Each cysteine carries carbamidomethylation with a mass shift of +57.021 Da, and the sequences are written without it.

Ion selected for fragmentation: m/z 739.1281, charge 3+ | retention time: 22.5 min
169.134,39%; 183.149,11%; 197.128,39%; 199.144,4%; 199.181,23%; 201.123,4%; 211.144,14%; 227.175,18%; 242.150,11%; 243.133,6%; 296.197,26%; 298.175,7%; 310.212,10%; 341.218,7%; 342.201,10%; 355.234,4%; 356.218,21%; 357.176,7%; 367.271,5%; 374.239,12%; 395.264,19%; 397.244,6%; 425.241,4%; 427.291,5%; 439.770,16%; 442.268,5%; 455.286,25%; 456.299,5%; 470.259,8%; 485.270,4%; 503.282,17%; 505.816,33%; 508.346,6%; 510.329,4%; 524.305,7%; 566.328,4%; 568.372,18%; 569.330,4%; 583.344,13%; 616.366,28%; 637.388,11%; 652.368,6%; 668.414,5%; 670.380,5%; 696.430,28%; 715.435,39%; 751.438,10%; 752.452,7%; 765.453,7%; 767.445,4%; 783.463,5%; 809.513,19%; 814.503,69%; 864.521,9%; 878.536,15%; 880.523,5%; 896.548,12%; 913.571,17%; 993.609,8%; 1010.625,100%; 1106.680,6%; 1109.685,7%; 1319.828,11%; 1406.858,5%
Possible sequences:
#1 IIEVLQISPIVPVVVIENIK: 99%
PTMs: none
Theoretical neutral mass: 2214.3603 Da
Explained intensity: 86%
Bond coverage: 15 of 19
Measured neutral mass: 2214.362 Da
Identified fragments: int VP-CO = 169.134, int PI-CO = 183.149, int VP = 197.128, int VV = 199.144, a2 = 199.181, int IS = 201.123, int PI = 211.144, b2 = 227.175, int LQ = 242.150, int IE = 243.133, int VPV = 296.197, int ISP = 298.175, int PIV = 310.212, int VLQ = 341.218, int IEV = 342.201, int LQI = 355.234, b3 = 356.218, int IEN = 357.176, y3 = 374.239, int VPVV = 395.264, int SPIV = 397.244, a4 = 427.291, int LQIS = 442.268, b4 = 455.286, int EVLQ = 470.259, y4-H2O = 485.270, y4 = 503.282, y9^2 = 505.816, int PVVVI = 508.346, b5 = 568.372, y5 = 616.366, int PVVVIE = 637.388, b6 = 696.430, y6 = 715.435, b7 = 809.513, y7 = 814.503, b8-H2O = 878.536, b8 = 896.548, y8 = 913.571, y9 = 1010.625, b10 = 1106.680, y10 = 1109.685, y12 = 1319.828, y13 = 1406.858

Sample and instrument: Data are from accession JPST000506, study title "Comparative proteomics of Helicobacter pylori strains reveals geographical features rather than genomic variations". Experimental condition: organism: Helicobacter pylori. Enzyme: trypsin.